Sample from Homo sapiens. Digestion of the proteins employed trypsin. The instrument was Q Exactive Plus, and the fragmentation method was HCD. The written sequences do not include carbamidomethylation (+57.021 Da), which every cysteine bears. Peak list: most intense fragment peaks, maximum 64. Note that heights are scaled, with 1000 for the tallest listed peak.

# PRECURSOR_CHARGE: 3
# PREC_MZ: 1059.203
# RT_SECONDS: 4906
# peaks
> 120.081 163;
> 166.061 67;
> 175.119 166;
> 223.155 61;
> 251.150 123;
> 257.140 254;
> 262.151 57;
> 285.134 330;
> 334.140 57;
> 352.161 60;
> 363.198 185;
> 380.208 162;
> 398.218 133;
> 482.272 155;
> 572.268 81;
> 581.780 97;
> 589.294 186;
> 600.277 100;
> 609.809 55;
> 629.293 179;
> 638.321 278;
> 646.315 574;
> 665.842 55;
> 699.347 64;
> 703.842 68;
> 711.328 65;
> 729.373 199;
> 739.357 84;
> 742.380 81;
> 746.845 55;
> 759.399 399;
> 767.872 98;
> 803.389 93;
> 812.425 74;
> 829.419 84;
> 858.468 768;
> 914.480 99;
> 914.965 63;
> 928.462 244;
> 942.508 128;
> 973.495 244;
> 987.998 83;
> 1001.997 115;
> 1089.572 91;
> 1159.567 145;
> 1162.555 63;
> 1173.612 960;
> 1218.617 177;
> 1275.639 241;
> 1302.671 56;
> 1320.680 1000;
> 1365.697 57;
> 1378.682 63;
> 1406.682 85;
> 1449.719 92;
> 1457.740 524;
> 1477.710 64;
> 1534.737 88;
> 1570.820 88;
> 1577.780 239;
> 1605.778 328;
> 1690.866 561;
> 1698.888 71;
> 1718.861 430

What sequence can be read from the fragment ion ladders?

Since the precursor at m/z 1059.203 has charge 3+, its neutral mass is 3174.587 Da.

The y-ion series, read from the C-terminus, with a start of 19.018 (water plus a proton):
y1 175.119: +156.101 = R
y2 262.151: +87.032 = S
y3 363.198: +101.047 = T
y5 589.294: +226.096 = a gap that could be E + P
y6 646.315: +57.021 = G
y7 759.399: +113.084 = L/I
y8 858.468: +99.069 = V
y9 973.495: +115.027 = D
y11 1173.612: +200.117 = a gap that could be L/I + S, or T + V
y12 1320.680: +147.068 = F
y13 1457.740: +137.060 = H
y14 1570.820: +113.080 = L/I
y? 1698.888: +128.068 = a gap that could be Q, or A + G
Subtract the last y ion from the whole peptide (MH+): 1476.71 = a stretch of undetermined residues

b series, N-terminal end first, starting from the mass of a proton (1.007):
b? 482.272: +481.265 = a stretch of undetermined residues
b? 829.419: +347.147 = a stretch of undetermined residues
b? 942.508: +113.089 = L/I
b? 1089.572: +147.064 = F
b? 1218.617: +129.045 = E
b? 1275.639: +57.022 = G
b? 1406.682: +131.043 = M
b? 1477.710: +71.028 = A
b? 1534.737: +57.027 = G
b? 1605.778: +71.041 = A
b? 1718.861: +113.083 = L/I

Partial sequence: [gap 481.265][gap 347.147]LFEGMAGALHF[gap 200.117]DVLG[gap 226.096]TSR. L = Leu or Ile.

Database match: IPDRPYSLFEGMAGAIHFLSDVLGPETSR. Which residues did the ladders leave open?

IPDR weighs 481.265, for the gap of 481.265.
PYS weighs 347.148, for the gap of 347.147.
LS weighs 200.116, for the gap of 200.117.
PE weighs 226.095, for the gap of 226.096.
Its calculated mass is 3174.581 Da, and the precursor gives 3174.587.

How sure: confident, 99%
Annotation:
120.081  imm F
175.119  y1+
223.155  internal IH-CO
251.150  internal IH
257.140  internal HF-CO
262.151  y2+
285.134  internal HF
334.140  internal FEG
363.198  y3+
380.208  y7++
398.218  internal IHF
482.272  b4+
572.268  y5-NH3+
589.294  y5+
609.809  b10++
629.293  y6-NH3+
638.321  b11++
646.315  y6+
703.842  b12++
729.373  y13++
739.357  b13++
759.399  y7+
767.872  b14++
803.389  b15++
812.425  y15-H2O++
829.419  b7+
858.468  y8+
928.462  b17++
942.508  b8+
973.495  y9+
1001.997  b18++
1089.572  b9+
1159.567  b21++
1173.612  y11+
1218.617  b10+
1275.639  b11+
1302.671  y12-H2O+
1320.680  y12+
1378.682  a12+
1406.682  b12+
1449.719  a13+
1457.740  y13+
1477.710  b13+
1534.737  b14+
1570.820  y14+
1577.780  a15+
1605.778  b15+
1690.866  a16+
1698.888  y16+
1718.861  b16+